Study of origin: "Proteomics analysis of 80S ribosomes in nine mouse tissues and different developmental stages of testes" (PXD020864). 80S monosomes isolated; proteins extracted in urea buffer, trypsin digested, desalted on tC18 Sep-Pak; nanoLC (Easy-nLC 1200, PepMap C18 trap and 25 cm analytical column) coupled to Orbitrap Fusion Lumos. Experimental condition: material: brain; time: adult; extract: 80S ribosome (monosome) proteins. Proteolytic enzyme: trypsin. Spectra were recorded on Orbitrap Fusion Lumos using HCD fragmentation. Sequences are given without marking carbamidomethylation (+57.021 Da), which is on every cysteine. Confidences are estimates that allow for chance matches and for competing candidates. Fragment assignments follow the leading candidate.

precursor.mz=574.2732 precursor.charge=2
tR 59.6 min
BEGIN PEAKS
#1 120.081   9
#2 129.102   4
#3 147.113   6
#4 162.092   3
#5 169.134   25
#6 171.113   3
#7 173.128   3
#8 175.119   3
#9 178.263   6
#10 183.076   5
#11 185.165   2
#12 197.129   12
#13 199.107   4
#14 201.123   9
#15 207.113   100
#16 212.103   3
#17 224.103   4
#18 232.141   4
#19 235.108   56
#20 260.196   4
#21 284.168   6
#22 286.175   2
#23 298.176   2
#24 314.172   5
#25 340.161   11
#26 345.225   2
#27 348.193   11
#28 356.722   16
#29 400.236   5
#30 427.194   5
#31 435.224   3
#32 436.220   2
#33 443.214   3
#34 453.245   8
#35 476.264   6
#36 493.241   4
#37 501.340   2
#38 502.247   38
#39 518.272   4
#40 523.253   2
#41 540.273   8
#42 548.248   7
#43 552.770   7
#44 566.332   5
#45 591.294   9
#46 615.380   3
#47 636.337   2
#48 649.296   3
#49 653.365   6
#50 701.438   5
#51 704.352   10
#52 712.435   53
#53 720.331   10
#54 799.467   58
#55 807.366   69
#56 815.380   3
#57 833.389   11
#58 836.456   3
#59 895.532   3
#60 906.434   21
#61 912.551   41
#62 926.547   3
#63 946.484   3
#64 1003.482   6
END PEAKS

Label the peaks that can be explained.
y1 = 175.119; y2 = 232.141; y3 = 345.225; y4 = 476.264; y5 = 591.294; y6 = 720.331; y7 = 807.366; y8 = 906.434; y9 = 1003.482; y9^2 = 502.247; y9-H2O^2 = 493.241; b2-H2O = 224.103

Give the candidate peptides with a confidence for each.
(carb)-TPVSEDMLGR
Confidence: 90%

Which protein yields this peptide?
V-type proton ATPase subunit B, kidney isoform (Atp6v1b1, Q91YH6), residues 115 to 124 (not unique: other genes encoding it, 1).